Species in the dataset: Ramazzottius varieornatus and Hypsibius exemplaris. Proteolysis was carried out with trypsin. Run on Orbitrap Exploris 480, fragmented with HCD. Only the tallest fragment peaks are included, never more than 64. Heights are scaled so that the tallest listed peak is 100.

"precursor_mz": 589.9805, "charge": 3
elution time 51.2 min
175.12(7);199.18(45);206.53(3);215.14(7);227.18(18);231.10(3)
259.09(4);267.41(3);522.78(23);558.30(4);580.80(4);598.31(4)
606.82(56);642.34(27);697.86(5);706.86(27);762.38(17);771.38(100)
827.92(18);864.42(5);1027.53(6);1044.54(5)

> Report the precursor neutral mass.
Computed: 1766.920 Da. Method: (m/z − 1.00728) × 3.

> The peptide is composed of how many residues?
16 residues long.

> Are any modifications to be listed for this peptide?
Negative.

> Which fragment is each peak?
175.12,y1
1044.54,y9
522.78,y9^2
558.30,y10^2
606.82,y11^2
642.34,y12^2
706.86,y13^2
771.38,y14^2
227.18,b2
598.31,y11-17^2
697.86,y13-18^2
762.38,y14-18^2
199.18,a2
231.10,int ET
259.09,int EE

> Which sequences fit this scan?
IIEEAPAPGISEETRR
Probability: 0.99
Runners-up: none found

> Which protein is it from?
Methylcrotonoyl-CoA carboxylase subunit alpha, mitochondrial (RvY_07173-1, A0A1D1V4E1, Ramazzottius varieornatus), residues 287 to 302; number of other genes with the same peptide: 1.

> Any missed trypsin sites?
Missed cleavages: 1; C-terminal to R15.

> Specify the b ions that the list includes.
b2.

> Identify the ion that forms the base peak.
The signal at m/z 771.38 is annotated y14^2: the last 14 residues (EEAPAPGISEETRR), charge 2+.